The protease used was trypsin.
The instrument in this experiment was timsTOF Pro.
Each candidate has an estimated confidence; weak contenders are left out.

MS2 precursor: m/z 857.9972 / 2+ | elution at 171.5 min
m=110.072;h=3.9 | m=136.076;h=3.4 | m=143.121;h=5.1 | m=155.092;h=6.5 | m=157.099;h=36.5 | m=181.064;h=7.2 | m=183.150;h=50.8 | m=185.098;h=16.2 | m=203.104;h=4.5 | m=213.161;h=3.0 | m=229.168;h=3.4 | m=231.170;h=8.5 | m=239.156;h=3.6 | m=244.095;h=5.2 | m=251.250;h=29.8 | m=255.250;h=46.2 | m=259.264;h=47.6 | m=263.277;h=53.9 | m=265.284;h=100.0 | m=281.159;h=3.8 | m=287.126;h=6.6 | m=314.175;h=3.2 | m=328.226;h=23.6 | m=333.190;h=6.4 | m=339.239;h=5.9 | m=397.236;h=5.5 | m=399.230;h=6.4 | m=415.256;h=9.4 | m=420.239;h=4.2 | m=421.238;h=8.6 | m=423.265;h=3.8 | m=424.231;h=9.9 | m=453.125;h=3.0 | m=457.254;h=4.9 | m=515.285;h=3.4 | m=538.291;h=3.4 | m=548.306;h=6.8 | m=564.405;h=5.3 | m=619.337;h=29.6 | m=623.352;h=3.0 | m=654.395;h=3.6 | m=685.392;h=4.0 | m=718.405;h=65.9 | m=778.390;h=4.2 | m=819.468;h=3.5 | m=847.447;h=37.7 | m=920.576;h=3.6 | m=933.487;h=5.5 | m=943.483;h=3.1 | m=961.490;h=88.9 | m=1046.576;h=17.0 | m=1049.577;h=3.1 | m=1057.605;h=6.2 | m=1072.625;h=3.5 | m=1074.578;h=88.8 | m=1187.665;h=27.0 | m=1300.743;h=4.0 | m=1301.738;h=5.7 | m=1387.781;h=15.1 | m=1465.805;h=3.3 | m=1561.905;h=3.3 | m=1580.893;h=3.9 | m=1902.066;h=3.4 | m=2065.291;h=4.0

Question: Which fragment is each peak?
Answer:
y2	231.170
y3	328.226
y4	415.256
b1	420.239
b2	548.306
b3	619.337
b4	718.405
b5	847.447
b6	961.490
b7	1074.578
b8	1187.665
b9	1300.743
b10	1387.781
y2-H2O	213.161
b6-H2O	943.483
b12-NH3	1580.893
a7	1046.576
int EN	244.095
b9 isotope	1301.738

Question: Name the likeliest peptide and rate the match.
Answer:
  [TMTpro]-DQAVENILLSPLV | 0.99

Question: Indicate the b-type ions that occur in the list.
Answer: b1, b2, b3, b4, b5, b6, b7, b8, b9 and b10.

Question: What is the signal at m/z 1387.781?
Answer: You are looking at b10 at m/z 1387.781, which corresponds to the first 10 residues (DQAVENILLS), charge 1+.

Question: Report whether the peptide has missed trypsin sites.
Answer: None present.

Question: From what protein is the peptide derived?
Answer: Serpin H1 (Serpinh1, Q9Z1W7), residues 60 to 72 (not unique: other genes encoding it, 2).